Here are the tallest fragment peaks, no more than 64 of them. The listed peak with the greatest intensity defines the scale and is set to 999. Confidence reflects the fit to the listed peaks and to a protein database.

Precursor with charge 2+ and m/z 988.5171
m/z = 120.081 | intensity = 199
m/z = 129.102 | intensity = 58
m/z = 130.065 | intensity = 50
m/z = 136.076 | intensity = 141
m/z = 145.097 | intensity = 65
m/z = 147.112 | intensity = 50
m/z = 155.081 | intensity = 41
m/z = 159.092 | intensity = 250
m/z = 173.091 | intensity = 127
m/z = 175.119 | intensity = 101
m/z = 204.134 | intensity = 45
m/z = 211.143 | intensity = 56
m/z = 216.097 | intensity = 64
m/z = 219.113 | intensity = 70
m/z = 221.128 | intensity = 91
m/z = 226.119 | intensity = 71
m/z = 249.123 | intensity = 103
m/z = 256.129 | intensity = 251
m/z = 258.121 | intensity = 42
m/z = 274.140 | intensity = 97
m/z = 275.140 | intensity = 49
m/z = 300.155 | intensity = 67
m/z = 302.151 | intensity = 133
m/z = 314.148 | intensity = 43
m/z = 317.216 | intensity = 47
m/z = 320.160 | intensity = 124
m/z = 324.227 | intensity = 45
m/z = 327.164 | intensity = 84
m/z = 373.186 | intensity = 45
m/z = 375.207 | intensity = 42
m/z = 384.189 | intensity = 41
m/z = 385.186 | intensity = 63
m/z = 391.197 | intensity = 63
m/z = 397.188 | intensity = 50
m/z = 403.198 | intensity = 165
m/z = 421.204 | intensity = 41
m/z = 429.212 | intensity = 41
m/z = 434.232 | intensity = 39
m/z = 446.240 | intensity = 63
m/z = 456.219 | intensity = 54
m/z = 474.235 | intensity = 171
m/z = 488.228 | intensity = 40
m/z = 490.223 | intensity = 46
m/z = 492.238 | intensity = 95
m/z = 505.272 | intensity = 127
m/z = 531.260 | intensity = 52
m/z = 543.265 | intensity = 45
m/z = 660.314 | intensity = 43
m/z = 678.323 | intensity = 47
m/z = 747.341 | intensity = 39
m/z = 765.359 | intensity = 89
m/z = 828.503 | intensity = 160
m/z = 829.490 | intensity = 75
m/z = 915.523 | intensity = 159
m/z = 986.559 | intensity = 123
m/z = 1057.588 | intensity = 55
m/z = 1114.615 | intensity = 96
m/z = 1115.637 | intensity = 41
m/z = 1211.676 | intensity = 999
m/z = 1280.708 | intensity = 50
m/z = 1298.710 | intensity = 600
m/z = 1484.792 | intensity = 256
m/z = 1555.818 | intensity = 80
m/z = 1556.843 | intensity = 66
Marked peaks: {"y1": 175.119, "y4": 434.232, "y5": 505.272, "y8": 828.503, "y9": 915.523, "y10": 986.559, "y11": 1057.588, "y12": 1114.615, "y13": 1211.676, "y14": 1298.710, "y15": 1484.792, "y16": 1555.818, "b2": 173.091, "b3": 274.140, "b4": 421.204, "b5": 492.238, "b6": 678.323, "b7": 765.359, "y14-H2O": 1280.708, "b2-H2O": 155.081, "b3-H2O": 256.129, "b4-H2O": 403.198, "b5-H2O": 474.235, "b6-H2O": 660.314, "b7-H2O": 747.341, "a2": 145.097, "internal PL": 211.143, "internal FA": 219.113, "internal TF-CO": 221.128, "internal PGA": 226.119, "internal TF": 249.123, "internal AW": 258.121, "internal ATF-H2O": 302.151, "internal ATF": 320.160, "internal PLI": 324.227, "internal AASP": 327.164, "internal PGAAS": 384.189, "internal ATFA": 391.197, "imm(F)": 120.081, "imm(W)": 159.092}
Match: TATFAWSPGAASPLIATGTR
Match confidence: near certain
Modified residues: none; Elemental formula: C89H138N24O27; Monoisotopic mass: 1975.0163 Da; Explained intensity: 80%; Cleavages seen: 14 of 19; From protein: Protein transport protein sec31 (sec31, Q4X0M4); Residues: 10-29; Precursor neutral mass: 1975.020 Da; Order not fixed by the main ion series: T1-A2, P13-I15, T17-T19

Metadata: The sample was sourced from Aspergillus fumigatus CEA10. Enzyme used for proteolysis: trypsin. MS/MS acquired on Q Exactive HF.